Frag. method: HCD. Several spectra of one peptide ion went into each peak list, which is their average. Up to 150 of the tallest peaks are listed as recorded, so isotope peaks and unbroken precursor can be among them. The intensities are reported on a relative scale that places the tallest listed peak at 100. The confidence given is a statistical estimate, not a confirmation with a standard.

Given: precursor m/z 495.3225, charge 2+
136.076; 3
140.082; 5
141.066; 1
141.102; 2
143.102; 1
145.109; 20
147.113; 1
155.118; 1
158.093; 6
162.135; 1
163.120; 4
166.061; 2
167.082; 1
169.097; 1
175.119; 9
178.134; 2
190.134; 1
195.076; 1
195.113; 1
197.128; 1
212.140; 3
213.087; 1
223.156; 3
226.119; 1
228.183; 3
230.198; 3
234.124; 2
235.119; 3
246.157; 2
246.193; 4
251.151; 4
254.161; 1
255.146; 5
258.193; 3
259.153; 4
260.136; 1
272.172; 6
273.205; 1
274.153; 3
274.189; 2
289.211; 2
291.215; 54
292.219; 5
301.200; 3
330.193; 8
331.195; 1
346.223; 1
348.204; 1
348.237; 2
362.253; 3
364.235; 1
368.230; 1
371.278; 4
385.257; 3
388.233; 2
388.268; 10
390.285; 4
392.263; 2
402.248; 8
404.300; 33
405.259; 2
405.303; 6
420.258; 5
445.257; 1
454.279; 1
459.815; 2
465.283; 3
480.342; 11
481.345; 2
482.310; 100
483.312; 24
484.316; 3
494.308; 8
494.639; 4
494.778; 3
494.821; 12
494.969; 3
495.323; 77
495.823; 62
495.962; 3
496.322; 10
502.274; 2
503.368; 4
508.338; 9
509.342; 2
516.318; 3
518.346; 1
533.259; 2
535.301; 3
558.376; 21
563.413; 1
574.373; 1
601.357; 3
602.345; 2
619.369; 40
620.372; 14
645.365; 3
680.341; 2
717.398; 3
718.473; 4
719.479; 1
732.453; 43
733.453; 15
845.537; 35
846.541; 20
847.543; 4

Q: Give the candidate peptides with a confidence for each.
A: [iTRAQ4plex]-ILHPLPR (0.99)

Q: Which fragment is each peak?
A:
y1 +R: 175.119
y2 +P: 272.172
y3 +L: 385.257
y4 +P: 482.310
y5 +H: 619.369
y6 +L: 732.453
b1 +[iTRAQ4plex]-I: 258.193
b2 +L: 371.278
b3 +H: 508.338
b5 +PL: 718.473
y1-NH3: 158.093
y2-H2O: 254.161
y2-NH3: 255.146
y3-NH3: 368.230
y4-NH3: 465.283
y5-NH3: 602.345
a1: 230.198
a3: 480.342
p²⁺: 495.323
LH-CO internal: 223.156
HP internal: 235.119
LH internal: 251.151
LHP internal: 348.204
HPLP internal: 445.257
intact tag: 145.109
a3 isotope: 481.345
y4 isotope: 483.312
y4 2nd isotope: 484.316
p²⁺ isotope: 495.823
p²⁺ 2nd isotope: 496.322
b3 isotope: 509.342
y5 isotope: 620.372
b5 isotope: 719.479
y6 isotope: 733.453

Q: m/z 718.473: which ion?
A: m/z 718.473: b5, the first 5 residues (ILHPL), charge 1+.

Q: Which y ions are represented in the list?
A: y1, y2, y3, y4, y5 and y6.